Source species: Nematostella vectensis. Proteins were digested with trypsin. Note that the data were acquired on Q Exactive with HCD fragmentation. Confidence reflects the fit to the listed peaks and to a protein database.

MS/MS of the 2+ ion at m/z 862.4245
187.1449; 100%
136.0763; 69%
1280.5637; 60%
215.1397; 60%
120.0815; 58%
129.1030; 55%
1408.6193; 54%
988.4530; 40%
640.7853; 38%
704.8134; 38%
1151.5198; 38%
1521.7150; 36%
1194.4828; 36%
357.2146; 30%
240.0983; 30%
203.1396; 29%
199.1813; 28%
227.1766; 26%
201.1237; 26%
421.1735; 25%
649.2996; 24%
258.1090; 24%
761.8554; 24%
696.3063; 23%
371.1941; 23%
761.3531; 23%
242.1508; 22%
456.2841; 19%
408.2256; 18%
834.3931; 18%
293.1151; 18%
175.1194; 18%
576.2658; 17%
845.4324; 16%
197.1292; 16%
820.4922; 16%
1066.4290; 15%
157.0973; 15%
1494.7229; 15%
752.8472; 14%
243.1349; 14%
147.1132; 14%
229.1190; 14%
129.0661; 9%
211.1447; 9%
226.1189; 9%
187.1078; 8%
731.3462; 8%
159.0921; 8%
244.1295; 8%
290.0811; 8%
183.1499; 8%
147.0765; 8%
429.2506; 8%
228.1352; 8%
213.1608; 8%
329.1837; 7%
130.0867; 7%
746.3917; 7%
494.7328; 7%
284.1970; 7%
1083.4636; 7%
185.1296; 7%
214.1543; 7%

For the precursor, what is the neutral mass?
Subtract 1.00728 from the m/z and multiply the result by 2: 1722.834 Da.

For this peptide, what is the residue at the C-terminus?
Alanine, symbol A.

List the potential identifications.
TLNDMRQEYEQLIA - 99%

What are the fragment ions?
* 136.0763 = imm(Y)
* 185.1296 = y2-H2O
* 187.1449 = a2
* 197.1292 = b2-H2O
* 199.1813 = int. LI-CO
* 203.1396 = y2
* 214.1543 = int. QL-CO
* 215.1397 = b2
* 227.1766 = int. LI
* 228.1352 = int. LN
* 240.0983 = int. QE-H2O
* 242.1508 = int. QL
* 258.1090 = int. QE
* 293.1151 = int. EY
* 329.1837 = b3
* 371.1941 = int. EQL
* 421.1735 = int. QEY
* 494.7328 = b8++
* 576.2658 = b9++
* 640.7853 = b10++
* 696.3063 = b11-NH3++
* 704.8134 = b11++
* 731.3462 = b6
* 752.8472 = b12-NH3++
* 761.3531 = b12++
* 761.8554 = b12++ isotope
* 988.4530 = b8
* 1151.5198 = b9
* 1280.5637 = b10
* 1408.6193 = b11
* 1521.7150 = b12

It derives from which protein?
Keratin, type I cytoskeletal 9 (KRT9, P35527, Homo sapiens), residues 322 to 335.

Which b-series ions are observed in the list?
b2, b3, b6, b8, b9, b10, b11 and b12.